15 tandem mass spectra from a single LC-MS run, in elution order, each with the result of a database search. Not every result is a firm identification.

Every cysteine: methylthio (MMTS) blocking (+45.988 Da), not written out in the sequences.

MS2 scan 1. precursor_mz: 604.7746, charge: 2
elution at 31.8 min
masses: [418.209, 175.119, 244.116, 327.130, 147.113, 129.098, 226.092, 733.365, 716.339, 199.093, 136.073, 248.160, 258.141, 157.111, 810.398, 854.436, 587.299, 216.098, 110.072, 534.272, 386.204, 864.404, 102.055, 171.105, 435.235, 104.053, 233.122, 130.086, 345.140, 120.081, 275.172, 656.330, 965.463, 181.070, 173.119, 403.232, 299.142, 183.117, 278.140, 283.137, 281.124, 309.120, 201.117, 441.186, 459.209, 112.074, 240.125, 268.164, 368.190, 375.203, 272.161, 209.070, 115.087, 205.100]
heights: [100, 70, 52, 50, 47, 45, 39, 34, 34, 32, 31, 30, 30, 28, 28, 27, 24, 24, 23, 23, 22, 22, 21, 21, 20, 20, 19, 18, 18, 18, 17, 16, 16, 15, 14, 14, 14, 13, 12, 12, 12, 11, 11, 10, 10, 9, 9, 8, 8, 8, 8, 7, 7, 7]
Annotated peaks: y1 = 147.113; y2 = 275.172; y3 = 403.232; y4 = 534.272; y6 = 733.365; y7 = 864.404; y8 = 965.463; b3 = 345.140; y1-17 = 130.086; y2-17 = 258.141; y3-17 = 386.204; y6-17 = 716.339; b3-18 = 327.130; a1 = 102.055; a2 = 216.098; immonium M = 104.053
Top candidate: ENTMQAMQQK (0.99)

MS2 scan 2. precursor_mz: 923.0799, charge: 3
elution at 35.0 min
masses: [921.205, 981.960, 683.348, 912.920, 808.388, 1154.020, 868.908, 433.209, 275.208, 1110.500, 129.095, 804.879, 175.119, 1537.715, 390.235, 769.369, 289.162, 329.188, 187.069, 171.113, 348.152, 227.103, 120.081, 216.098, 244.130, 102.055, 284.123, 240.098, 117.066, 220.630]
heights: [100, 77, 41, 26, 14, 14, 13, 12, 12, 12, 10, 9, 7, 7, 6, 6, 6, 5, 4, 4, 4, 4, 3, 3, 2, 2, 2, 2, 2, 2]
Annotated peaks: y1 = 175.119; y2 = 289.162; y6 = 683.348; y15 = 1537.715; y15^2+ = 769.369; y16^2+ = 804.879; y18^2+ = 868.908; y20^2+ = 981.960; y23^2+ = 1110.500; y24^2+ = 1154.020; a2 = 117.066; int. GE = 187.069; int. QS = 216.098; int. EP = 227.103; int. PEG = 284.123; immonium E = 102.055
Top candidate: SGEGQSGAEPEGAAGGPGAEEEKPPAENR at M+2 (0.90)

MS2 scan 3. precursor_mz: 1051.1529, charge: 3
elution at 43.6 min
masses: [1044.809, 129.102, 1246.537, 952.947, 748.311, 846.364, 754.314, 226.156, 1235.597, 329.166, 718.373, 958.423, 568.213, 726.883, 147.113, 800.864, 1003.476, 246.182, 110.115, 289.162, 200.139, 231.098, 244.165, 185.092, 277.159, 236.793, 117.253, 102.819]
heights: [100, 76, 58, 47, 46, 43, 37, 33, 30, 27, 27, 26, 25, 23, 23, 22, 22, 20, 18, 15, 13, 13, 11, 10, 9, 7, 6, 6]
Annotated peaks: y1 = 147.113; y2 = 246.182; y5^2+ = 289.162; y11 = 1235.597; y17^2+ = 952.947; y18^2+ = 1003.476; b2 = 200.139; b12 = 1246.537; b15^2+ = 800.864; b18^2+ = 958.423; y1-18 = 129.102; b4-17^2+ = 185.092; precursor-18^3+ = 1044.809; int. PK = 226.156; int. TE = 231.098
Top candidate: KAEGAATEEEETPKEAEDAQQTTETTEVK at M+1 (0.90)

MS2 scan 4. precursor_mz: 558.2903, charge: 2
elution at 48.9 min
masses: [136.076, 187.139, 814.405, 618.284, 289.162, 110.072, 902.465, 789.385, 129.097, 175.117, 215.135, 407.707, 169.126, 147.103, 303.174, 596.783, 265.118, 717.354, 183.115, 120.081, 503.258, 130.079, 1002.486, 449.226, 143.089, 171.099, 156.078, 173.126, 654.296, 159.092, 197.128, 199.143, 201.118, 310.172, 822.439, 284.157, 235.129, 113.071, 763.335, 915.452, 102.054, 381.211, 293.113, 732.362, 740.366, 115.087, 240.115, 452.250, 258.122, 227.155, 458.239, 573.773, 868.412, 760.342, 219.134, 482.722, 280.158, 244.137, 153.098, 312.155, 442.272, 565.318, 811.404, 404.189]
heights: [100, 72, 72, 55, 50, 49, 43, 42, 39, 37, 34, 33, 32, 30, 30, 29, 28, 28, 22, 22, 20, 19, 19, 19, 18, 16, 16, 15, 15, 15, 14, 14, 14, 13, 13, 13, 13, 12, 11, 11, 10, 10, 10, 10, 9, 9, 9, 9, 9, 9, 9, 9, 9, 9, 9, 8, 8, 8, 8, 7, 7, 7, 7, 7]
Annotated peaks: y1 = 175.117; y2 = 289.162; y3 = 404.189; y4 = 503.258; y5 = 618.284; y6 = 717.354; y7 = 814.405; y7^2+ = 407.707; y8 = 915.452; y9 = 1002.486; y8-18^2+ = 449.226; b2-18 = 183.115; b3-18 = 284.157; b4-18 = 381.211; int. PVD = 312.155
Top candidate: ISTPVDVN(+0.98)NR (0.90); or ISTPVDVNN(+0.98)R (0.10)

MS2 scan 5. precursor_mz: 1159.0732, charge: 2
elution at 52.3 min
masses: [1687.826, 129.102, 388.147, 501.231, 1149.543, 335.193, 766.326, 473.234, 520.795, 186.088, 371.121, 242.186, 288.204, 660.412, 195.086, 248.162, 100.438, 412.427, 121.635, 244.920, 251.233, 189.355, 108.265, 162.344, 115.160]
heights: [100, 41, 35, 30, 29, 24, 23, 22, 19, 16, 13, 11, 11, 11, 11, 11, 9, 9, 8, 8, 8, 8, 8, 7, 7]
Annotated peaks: y2 = 248.162; y3 = 335.193; y16 = 1687.826; b2 = 186.088; b4 = 388.147; b5 = 501.231; y1-18 = 129.102; b4-17 = 371.121; a5 = 473.234; int. LK = 242.186
Top candidate: ANSDLKPQADQSPSDLQSVSTK at M+1 (0.90)

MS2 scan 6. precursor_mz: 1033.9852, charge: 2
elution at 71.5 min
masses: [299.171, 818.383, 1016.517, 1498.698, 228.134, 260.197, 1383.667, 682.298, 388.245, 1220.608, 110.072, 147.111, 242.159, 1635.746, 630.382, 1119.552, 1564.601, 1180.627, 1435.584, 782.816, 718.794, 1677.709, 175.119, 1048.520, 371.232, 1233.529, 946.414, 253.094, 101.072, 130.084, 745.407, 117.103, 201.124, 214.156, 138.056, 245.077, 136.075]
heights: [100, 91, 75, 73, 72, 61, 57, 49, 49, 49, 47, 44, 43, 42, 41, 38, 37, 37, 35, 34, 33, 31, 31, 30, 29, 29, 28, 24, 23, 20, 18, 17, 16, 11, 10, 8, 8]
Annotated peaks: y1 = 147.111; y2 = 260.197; y5 = 630.382; y6 = 745.407; y9 = 1048.520; y10 = 1119.552; y11 = 1220.608; y12 = 1383.667; y13 = 1498.698; y14 = 1635.746; y14^2+ = 818.383; b2 = 228.134; b3 = 299.171; b6 = 682.298; b8 = 946.414; b11 = 1233.529; b13 = 1435.584; b14 = 1564.601; b14^2+ = 782.816; b15 = 1677.709; y1-17 = 130.084; y3-17 = 371.232; int. DE = 245.077; int. HD = 253.094; immonium Q = 101.072; immonium H = 110.072; immonium Y = 136.075
Top candidate: VQAMHDYTATDSDELQLK at M+2 (0.99)

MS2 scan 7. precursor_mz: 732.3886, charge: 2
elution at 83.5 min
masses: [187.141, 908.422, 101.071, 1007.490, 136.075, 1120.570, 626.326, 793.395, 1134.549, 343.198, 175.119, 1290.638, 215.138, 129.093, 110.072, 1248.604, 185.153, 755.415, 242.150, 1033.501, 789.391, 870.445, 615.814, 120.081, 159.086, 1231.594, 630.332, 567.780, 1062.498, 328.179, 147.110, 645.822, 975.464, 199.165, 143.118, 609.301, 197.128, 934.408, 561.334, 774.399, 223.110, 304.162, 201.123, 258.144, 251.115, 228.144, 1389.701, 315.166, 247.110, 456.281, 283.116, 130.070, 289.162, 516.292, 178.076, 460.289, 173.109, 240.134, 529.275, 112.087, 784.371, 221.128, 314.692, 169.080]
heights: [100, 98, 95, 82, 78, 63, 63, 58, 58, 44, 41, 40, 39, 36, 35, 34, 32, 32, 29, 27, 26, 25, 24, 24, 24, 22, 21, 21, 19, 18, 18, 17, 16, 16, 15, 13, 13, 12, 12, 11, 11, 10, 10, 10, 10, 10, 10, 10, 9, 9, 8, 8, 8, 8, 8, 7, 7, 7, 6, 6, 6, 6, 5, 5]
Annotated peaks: y1 = 175.119; y2 = 289.162; y4 = 516.292; y5 = 630.332; y6 = 793.395; y7 = 908.422; y8 = 1007.490; y9 = 1120.570; b2 = 215.138; b3 = 343.198; b4 = 456.281; y10-17 = 1231.594; y10-18^2+ = 615.814; b2-18 = 197.128; int. LQ = 242.150; immonium Q = 101.071; immonium R-17 = 112.087; immonium Y = 136.075
Top candidate: TLQLVDYNNINR at M+1 (0.99)

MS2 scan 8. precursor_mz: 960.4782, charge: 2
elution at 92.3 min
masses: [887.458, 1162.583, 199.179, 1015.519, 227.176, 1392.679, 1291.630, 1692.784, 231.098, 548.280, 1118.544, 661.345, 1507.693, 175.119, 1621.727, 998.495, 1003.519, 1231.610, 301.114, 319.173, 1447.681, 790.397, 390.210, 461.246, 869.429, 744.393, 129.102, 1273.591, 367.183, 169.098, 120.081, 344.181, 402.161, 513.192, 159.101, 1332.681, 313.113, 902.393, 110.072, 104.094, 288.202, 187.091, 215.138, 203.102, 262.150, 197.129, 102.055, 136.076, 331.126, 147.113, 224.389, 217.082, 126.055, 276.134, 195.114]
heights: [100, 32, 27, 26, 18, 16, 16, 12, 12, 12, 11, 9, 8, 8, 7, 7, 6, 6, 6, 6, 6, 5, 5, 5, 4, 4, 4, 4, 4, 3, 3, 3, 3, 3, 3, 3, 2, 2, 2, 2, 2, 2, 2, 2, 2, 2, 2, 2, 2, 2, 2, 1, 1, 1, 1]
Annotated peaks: y1 = 175.119; y2 = 262.150; y3 = 319.173; y4 = 390.210; y5 = 461.246; y6 = 548.280; y9 = 887.458; y10 = 1015.519; y11 = 1162.583; y12 = 1291.630; y13 = 1392.679; y14 = 1507.693; y16 = 1692.784; b2 = 227.176; y10-17 = 998.495; a2 = 199.179; int. TE-28 = 203.102; int. DT = 217.082; int. TE = 231.098; int. FQ = 276.134; int. AND = 301.114; int. NDT-18 = 313.113; int. NDT = 331.126; int. ANDT = 402.161; immonium E = 102.055; immonium F = 120.081
Top candidate: LIANDTEFQPELSAAGSR at M+1 (0.99)

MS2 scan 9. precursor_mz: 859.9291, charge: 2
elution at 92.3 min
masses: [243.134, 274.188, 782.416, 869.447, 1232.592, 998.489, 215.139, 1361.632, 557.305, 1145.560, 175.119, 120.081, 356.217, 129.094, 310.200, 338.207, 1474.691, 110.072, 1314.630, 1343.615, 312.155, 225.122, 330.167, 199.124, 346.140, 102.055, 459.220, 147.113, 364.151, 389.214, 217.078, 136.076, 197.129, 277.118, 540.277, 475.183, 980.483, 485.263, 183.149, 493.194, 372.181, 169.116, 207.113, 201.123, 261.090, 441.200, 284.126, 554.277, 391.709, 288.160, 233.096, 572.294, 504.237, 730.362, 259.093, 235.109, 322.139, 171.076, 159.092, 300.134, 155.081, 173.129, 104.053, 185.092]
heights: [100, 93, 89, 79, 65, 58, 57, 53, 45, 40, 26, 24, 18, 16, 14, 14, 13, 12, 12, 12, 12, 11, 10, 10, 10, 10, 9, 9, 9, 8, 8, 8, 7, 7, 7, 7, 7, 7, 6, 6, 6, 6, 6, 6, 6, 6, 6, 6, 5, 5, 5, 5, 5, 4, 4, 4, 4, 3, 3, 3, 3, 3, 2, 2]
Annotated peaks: y1 = 175.119; y2 = 274.188; y3 = 389.214; y5 = 557.305; y7 = 782.416; y7^2+ = 391.709; y8 = 869.447; y9 = 998.489; y10 = 1145.560; y11 = 1232.592; y12 = 1361.632; b2 = 243.134; b3 = 356.217; b4 = 485.263; b5 = 572.294; y5-17 = 540.277; y9-18 = 980.483; y12-18 = 1343.615; b2-18 = 225.122; b3-18 = 338.207; b5-18 = 554.277; a1 = 102.055; a2 = 215.139; int. SP = 185.092; int. SF-28 = 207.113; int. SF = 235.109; int. FE = 277.118; int. PAD = 284.126; int. IES-18 = 312.155; int. IES = 330.167; int. ESF-18 = 346.140; int. ESF = 364.151; int. ESFE = 493.194; immonium F = 120.081
Top candidate: ELIESFESPQPADVR at M+2 (0.99)

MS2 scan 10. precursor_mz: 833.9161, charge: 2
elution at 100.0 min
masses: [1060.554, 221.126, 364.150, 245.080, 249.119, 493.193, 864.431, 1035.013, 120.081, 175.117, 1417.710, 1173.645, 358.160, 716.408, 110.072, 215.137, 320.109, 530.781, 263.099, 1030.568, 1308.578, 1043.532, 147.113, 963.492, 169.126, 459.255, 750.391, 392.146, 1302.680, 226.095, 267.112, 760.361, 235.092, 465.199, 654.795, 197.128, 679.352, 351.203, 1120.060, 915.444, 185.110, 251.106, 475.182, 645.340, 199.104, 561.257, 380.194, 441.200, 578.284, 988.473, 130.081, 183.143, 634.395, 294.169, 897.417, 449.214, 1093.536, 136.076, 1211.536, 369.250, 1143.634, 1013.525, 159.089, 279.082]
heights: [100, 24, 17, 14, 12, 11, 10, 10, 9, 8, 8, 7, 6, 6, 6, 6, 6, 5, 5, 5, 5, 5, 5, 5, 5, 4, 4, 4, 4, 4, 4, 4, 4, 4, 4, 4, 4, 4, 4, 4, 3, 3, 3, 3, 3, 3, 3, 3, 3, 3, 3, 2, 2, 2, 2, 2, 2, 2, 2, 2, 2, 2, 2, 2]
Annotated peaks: y1 = 175.117; y5 = 679.352; y6 = 750.391; y7 = 864.431; y8 = 963.492; y9 = 1060.554; y9^2+ = 530.781; y10 = 1173.645; y11 = 1302.680; y12 = 1417.710; b3 = 364.150; b4 = 493.193; y9-17 = 1043.532; b4-18 = 475.182; a2 = 221.126; a4 = 465.199; int. PV = 197.128; int. DEL = 358.160; int. FDE = 392.146; immonium F = 120.081; immonium Y = 136.076
Top candidate: TFDELPVNAQNYVR at M+1 (0.99)

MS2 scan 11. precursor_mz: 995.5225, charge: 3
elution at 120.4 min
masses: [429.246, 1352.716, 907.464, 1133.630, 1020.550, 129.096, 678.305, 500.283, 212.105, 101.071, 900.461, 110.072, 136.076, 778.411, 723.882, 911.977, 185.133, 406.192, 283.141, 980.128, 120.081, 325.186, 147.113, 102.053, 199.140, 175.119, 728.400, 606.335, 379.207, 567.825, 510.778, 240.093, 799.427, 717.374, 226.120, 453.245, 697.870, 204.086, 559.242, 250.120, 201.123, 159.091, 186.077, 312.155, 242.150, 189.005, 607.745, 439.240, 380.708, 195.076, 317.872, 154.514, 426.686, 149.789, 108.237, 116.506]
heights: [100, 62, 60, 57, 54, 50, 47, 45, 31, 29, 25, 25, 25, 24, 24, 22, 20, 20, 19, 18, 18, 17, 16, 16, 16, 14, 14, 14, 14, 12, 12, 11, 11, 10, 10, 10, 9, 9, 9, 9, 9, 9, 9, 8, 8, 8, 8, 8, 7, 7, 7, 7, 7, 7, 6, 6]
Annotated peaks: y1 = 147.113; y4 = 429.246; y5 = 500.283; y7 = 728.400; y8 = 799.427; y9 = 900.461; y13 = 1352.716; b4 = 379.207; b6 = 606.335; b8 = 778.411; b9 = 907.464; b10 = 1020.550; b10^2+ = 510.778; b11 = 1133.630; b14^2+ = 723.882; b8-18^2+ = 380.708; int. NP = 212.105; int. APG = 226.120; int. LQ = 242.150; int. ANP = 283.141; int. PNI = 325.186; int. PNIQ = 453.245; immonium Q = 101.071; immonium E = 102.053; immonium H = 110.072
Top candidate: HGLANLTAELLQQGANPNIQTAEVAPGQK at M+1 (0.70); or HGLANLTAELLQQGAN(+0.98)PNIQTAEVAPGQK (0.25)

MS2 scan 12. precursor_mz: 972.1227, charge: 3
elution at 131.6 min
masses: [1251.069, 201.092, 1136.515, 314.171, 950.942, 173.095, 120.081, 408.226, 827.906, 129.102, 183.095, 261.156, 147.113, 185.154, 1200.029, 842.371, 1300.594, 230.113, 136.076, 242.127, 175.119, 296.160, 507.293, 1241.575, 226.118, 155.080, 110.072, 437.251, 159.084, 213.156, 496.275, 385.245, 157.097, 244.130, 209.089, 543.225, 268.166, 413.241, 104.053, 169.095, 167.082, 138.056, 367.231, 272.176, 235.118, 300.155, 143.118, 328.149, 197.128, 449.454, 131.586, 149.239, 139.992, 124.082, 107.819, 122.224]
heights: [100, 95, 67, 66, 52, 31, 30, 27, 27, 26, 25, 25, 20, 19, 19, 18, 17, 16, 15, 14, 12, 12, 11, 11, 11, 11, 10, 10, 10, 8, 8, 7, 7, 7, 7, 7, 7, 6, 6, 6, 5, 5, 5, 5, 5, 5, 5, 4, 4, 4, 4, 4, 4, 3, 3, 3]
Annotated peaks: y1 = 147.113; y2 = 261.156; y3 = 408.226; y4 = 507.293; y19^2+ = 1136.515; y21^2+ = 1251.069; y22^2+ = 1300.594; b3 = 314.171; b4 = 413.241; y1-18 = 129.102; y2-17 = 244.130; b3-18 = 296.160; b5-18 = 496.275; a2 = 173.095; a4 = 385.245; int. TQ = 230.113; int. AEV = 300.155; int. PMNAE = 543.225; immonium M = 104.053; immonium F = 120.081
Top candidate: EALVTQGENFMDRPEFPMNAEVFNK at M+1 (0.90)

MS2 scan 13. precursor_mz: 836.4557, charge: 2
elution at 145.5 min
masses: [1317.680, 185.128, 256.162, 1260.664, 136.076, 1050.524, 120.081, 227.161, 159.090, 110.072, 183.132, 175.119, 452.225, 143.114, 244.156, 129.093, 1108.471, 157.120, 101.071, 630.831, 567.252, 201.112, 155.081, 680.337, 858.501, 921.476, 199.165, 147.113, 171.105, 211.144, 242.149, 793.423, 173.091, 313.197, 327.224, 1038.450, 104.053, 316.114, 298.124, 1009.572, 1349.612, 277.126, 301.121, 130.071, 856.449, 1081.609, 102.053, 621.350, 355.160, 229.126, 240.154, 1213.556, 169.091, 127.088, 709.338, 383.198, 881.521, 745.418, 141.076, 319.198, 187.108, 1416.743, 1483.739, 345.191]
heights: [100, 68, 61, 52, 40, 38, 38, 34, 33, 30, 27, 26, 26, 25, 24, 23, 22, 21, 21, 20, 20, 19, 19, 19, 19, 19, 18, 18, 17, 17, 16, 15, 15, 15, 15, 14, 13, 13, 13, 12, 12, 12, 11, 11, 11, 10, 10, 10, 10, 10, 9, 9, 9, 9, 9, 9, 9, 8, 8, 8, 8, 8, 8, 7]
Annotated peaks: y1 = 175.119; y3 = 452.225; y4 = 567.252; y5 = 680.337; y6 = 793.423; y7 = 921.476; y8 = 1050.524; y10 = 1260.664; y10^2+ = 630.831; y11 = 1317.680; y12 = 1416.743; b2 = 185.128; b3 = 256.162; int. GP-28 = 127.088; int. GP = 155.081; int. PI = 211.144; int. QL = 242.149; immonium Q = 101.071; immonium Y = 136.076
Top candidate: LAAVGPIEQLLDYNR (0.99)

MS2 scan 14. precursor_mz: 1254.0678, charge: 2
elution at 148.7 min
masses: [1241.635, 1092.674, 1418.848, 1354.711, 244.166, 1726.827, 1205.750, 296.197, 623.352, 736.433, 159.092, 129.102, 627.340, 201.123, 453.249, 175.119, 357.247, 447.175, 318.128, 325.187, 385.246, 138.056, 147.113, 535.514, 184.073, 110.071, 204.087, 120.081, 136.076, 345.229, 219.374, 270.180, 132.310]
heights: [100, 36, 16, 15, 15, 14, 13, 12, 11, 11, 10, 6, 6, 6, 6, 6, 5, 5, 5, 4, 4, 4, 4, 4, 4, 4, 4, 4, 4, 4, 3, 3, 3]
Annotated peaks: y1 = 175.119; y3 = 345.229; y11 = 1241.635; y12 = 1354.711; y15 = 1726.827; b2 = 318.128; b3 = 447.175; immonium W = 159.092
Top candidate: WMEACLNEELPPTTELEEGLR at M+1 (0.90)

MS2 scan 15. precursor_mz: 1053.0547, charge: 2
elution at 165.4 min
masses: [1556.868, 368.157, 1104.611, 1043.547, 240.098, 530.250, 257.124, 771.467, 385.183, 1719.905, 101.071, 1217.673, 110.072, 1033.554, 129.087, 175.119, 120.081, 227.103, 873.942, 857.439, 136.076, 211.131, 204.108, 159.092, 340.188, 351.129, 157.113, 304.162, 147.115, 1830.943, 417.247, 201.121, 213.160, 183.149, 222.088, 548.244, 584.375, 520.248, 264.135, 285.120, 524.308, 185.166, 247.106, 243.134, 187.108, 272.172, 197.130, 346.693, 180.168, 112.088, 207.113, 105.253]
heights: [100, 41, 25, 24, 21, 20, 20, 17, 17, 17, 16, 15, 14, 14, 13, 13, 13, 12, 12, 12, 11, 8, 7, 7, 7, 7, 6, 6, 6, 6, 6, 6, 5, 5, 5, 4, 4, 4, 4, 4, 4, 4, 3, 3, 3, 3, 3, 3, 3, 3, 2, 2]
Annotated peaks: y1 = 175.119; y2 = 304.162; y3 = 417.247; y6 = 771.467; y8 = 1033.554; y9 = 1104.611; y10 = 1217.673; y13 = 1556.868; y14 = 1719.905; b2 = 257.124; b3 = 385.183; b4 = 548.244; y15-17 = 1830.943; b2-17 = 240.098; b3-17 = 368.157; a1 = 101.071; a4 = 520.248; precursor-18^2+ = 1043.547; int. PE = 227.103; int. EL = 243.134; int. PEL = 340.188; int. PELLA = 524.308; immonium R-17 = 112.088; immonium F = 120.081; immonium Y = 136.076
Top candidate: QQQYPELLAFDQLLIER at M+1 (0.99)

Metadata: Species sampled: Gallus gallus. The sample: strain: specific-pathogen-free White Leghorn; material: spleen; time: 4 days post-infection. Protein digestion was performed with trypsin. For these measurements the instrument was Q Exactive.